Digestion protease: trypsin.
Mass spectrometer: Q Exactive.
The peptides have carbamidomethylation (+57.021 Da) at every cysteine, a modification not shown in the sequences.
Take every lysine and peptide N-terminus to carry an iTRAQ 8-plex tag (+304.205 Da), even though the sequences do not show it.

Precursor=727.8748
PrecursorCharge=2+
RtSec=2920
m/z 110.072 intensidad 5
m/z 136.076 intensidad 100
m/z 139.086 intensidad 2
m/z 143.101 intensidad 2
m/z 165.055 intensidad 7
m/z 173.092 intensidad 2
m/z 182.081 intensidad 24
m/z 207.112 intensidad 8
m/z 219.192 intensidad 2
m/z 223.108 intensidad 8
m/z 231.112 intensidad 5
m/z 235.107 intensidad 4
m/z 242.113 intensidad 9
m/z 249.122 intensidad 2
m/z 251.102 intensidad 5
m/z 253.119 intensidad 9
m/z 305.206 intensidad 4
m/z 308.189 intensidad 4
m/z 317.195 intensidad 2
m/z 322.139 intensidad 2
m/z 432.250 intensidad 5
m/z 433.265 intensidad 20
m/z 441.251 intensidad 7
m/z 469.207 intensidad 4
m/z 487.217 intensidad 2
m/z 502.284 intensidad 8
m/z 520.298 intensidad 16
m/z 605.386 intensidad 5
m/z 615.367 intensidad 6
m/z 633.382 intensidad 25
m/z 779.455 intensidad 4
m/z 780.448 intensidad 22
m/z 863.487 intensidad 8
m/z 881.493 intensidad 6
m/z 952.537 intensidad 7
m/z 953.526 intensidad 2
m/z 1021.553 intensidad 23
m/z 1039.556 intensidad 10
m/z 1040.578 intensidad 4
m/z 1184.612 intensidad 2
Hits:
1. QSLFTASYAY	almost certain
Modifications: only the fixed ones
Formula: C61[13C]7H99N14[15N]O20
Theoretical neutral mass: 1453.7396 Da
Error: -3.1 ppm
Matched intensity: 81%
Cleavages seen: 9 of 9
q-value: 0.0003
Protein: Fructose-bisphosphate aldolase (A0A161BXA8)
Location: 355-364
Organism: Ctenopharyngodon idella
Precursor neutral mass: 1453.735 Da
Assigned peaks:
* 136.076 = imm. Y
* 633.382 = b3+
* 182.081 = y1+
* 1021.553 = b7-H2O+
* 780.448 = b4+
* 433.265 = b1+
* 520.298 = b2+
* 1039.556 = b7+
* 253.119 = y2+
* 223.108 = int SY-CO
* 863.487 = b5-H2O+
* 502.284 = b2-H2O+
* 952.537 = b6+
* 881.493 = b5+
* 615.367 = b3-H2O+
* 231.112 = int FT-H2O
* 251.102 = int SY
* 605.386 = a3+
* 235.107 = y2-H2O+
* 249.122 = int FT
* 173.092 = int TA
* 1184.612 = b8-H2O+
* 322.139 = int ASY